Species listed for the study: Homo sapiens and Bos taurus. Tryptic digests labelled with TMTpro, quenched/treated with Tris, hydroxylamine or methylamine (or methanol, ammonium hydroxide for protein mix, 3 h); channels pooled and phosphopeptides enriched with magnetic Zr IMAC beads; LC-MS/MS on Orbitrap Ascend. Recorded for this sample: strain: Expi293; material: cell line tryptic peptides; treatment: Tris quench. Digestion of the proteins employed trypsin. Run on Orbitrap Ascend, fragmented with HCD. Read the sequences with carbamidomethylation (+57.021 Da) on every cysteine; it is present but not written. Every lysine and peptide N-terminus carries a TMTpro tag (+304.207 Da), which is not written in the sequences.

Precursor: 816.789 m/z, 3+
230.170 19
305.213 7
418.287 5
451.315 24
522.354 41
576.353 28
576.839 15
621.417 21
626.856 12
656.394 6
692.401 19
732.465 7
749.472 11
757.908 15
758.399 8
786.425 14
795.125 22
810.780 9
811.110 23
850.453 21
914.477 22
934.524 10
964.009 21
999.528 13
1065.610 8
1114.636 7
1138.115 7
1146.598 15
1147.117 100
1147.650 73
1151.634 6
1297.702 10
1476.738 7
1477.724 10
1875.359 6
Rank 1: LKEGDTMMGQQVAK (99%)
Mods: only the fixed ones; Monoisotopic mass: 2447.3698 Da; Explained intensity: 49%; Backbone bonds with an ion: 8 of 13; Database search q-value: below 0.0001; Source protein: Prostaglandin reductase 1 (PTGR1, Q14914); Order not shown by the fragments: L1-D5, T6-M7
Annotation: 305.213 [cleaved tag]; 451.315 [y1]; 522.354 [y2]; 576.353 [b5^2+]; 621.417 [y3]; 692.401 [b7^2+]; 732.465 [y4-NH3]; 749.472 [y4]; 757.908 [b8^2+]; 786.425 [b9^2+]; 810.780 [parent-H2O^3+]; 811.110 [parent-NH3^3+]; 850.453 [b10^2+]; 914.477 [b11^2+]; 964.009 [b12^2+]; 999.528 [b13^2+]; 1065.610 [y7]; 1297.702 [y9]